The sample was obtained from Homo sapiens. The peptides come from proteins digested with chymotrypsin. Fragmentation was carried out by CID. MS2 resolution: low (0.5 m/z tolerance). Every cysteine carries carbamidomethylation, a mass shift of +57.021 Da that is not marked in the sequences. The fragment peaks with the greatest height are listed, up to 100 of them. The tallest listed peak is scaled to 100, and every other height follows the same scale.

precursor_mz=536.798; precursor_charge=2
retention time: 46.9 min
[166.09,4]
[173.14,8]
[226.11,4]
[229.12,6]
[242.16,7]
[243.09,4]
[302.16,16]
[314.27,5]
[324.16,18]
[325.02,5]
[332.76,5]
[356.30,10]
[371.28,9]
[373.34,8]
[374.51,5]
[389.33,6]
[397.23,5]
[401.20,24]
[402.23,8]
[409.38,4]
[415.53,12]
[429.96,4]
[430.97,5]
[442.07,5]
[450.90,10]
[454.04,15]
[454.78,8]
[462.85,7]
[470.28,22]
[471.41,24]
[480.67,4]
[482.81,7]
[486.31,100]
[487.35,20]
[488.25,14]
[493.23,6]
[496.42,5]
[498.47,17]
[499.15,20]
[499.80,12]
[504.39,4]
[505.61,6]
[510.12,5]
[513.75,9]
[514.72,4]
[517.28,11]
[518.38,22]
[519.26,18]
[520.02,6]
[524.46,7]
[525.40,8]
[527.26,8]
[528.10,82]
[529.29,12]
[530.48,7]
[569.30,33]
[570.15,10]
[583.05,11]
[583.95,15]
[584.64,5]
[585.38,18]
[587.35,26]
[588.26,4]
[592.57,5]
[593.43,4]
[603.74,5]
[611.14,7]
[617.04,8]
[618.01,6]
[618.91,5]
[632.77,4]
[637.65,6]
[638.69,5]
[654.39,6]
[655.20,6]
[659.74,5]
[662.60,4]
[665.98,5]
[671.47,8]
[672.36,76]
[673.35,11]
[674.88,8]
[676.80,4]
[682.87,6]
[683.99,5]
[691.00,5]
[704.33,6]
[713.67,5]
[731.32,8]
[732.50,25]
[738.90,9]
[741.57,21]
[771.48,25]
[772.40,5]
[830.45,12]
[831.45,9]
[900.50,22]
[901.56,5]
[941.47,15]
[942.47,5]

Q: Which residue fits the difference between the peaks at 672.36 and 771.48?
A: Subtraction gives 99.12, which matches the residue mass of valine (V) (99.07).

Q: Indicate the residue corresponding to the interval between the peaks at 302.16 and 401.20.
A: Between the peaks lies a gap of 99.04, matching valine (V), for which the residue mass is 99.07.

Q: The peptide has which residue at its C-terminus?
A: Residue: leucine or isoleucine (L/I).

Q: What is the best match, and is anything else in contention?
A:
1) TAEVSVPKEL: 99%

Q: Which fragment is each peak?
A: {"389.33": "y_3", "486.31": "y_4", "585.38": "y_5", "672.36": "y_6", "771.48": "y_7", "900.50": "y_8", "450.90": "y_8²⁺", "173.14": "b_2", "302.16": "b_3", "401.20": "b_4", "587.35": "b_6", "941.47": "b_9", "371.28": "y_3-H2O", "654.39": "y_6-H2O", "470.28": "b_5-H2O", "569.30": "b_6-H2O", "528.10": "p-H2O²⁺", "402.23": "b_4 isotope", "487.35": "y_4 isotope", "570.15": "b_6-H2O isotope", "588.26": "b_6 isotope", "673.35": "y_6 isotope", "772.40": "y_7 isotope", "901.56": "y_8 isotope", "942.47": "b_9 isotope"}

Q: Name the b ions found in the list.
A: b2, b3, b4, b6 and b9.

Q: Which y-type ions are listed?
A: y3, y4, y5, y6, y7 and y8.